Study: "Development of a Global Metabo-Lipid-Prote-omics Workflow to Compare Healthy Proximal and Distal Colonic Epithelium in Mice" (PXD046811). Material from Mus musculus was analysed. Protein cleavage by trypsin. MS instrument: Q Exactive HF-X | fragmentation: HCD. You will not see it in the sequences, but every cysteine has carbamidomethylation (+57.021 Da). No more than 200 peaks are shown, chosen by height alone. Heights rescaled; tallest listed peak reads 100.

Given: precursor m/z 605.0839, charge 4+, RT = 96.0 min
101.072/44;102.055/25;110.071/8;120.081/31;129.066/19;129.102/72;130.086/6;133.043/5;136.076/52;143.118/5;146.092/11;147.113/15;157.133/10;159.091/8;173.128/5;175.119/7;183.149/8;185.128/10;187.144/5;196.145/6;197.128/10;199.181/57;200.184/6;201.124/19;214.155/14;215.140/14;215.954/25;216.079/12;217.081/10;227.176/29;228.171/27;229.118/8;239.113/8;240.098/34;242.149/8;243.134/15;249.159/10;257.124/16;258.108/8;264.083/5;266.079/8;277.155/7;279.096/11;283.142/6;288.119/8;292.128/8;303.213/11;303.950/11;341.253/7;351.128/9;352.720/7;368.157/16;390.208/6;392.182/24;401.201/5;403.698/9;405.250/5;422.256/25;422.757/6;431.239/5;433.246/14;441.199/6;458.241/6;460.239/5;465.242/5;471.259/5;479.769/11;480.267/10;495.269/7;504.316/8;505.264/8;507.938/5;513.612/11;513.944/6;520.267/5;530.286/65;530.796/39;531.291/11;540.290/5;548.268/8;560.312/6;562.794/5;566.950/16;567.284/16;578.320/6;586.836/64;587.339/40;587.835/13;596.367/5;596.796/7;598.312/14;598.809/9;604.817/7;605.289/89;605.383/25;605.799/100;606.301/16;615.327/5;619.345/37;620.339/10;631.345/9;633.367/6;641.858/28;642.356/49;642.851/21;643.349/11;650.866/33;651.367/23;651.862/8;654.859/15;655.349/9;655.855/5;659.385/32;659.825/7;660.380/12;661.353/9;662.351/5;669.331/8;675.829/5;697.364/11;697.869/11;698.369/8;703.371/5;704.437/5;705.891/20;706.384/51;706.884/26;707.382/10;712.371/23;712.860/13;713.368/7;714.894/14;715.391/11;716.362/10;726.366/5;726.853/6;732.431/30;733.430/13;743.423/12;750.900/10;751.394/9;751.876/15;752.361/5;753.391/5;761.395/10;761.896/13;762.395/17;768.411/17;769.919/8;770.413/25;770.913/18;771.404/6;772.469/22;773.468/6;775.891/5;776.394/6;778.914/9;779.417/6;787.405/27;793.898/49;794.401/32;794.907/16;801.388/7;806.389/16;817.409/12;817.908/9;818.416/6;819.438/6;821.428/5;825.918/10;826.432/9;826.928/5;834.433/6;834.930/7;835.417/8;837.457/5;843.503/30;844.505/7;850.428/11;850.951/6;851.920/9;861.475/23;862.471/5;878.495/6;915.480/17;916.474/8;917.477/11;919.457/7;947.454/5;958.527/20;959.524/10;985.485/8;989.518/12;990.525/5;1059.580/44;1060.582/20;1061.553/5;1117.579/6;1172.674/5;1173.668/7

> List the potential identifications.
VKLYDIEQQQITDALENIRK (confidence 99%)

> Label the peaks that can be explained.
147.113 y1, 303.213 y2, 659.385 y5, 772.469 y6, 843.503 y7, 422.256 y7++, 958.527 y8, 479.769 y8++, 1059.580 y9, 530.286 y9++, 1172.674 y10, 586.836 y10++, 650.866 y11++, 714.894 y12++, 778.914 y13++, 228.171 b2, 341.253 b3, 504.316 b4, 619.345 b5, 732.431 b6, 861.475 b7, 431.239 b7++, 989.518 b8, 495.269 b8++, 1117.579 b9, 129.102 y1-H2O, 130.086 y1-NH3, 642.356 y5-NH3, 471.259 y8-NH3++, 578.320 y10-NH3++, 641.858 y11-H2O++, 705.891 y12-H2O++, 706.384 y12-NH3++, 769.919 y13-H2O++, 770.413 y13-NH3++, 834.433 y14-H2O++, 704.437 a6, 157.133 int(AL-CO), 185.128 int(AL), 187.144 int(IT-CO), 197.128 int(IT-H2O), 201.124 int(DI-CO), 214.155 int(QI-CO), 215.140 int(IT), 217.081 int(TD), 229.118 int(DI), 240.098 int(EQ-H2O), 242.149 int(QI), 243.134 int(IE), 249.159 int(LY-CO), 257.124 int(QQ), 258.108 int(EQ), 277.155 int(LY), 279.096 int(YD), 288.119 int(TDA), 392.182 int(LYD), 401.201 int(ITDA), 405.250 int(KLY), 505.264 int(LYDI), 101.072 Imm-Q, 102.055 Imm-E, 136.076 Imm-Y, 422.757 y7++ M+1, 480.267 y8++ M+1, 587.339 y10++ M+1, 651.367 y11++ M+1, 706.884 y12-NH3++ M+1, 707.382 y12-NH3++ M+2, 715.391 y12++ M+1, 733.430 b6 M+1, 770.913 y13-NH3++ M+1, 773.468 y6 M+1, 779.417 y13++ M+1, 834.930 y14-H2O++ M+1, 844.505 y7 M+1, 862.471 b7 M+1, 959.524 y8 M+1, 990.525 b8 M+1, 1060.582 y9 M+1, 1173.668 y10 M+1

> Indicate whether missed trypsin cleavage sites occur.
2 (after K2 and R19).

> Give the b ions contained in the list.
b2, b3, b4, b5, b6, b7, b8 and b9.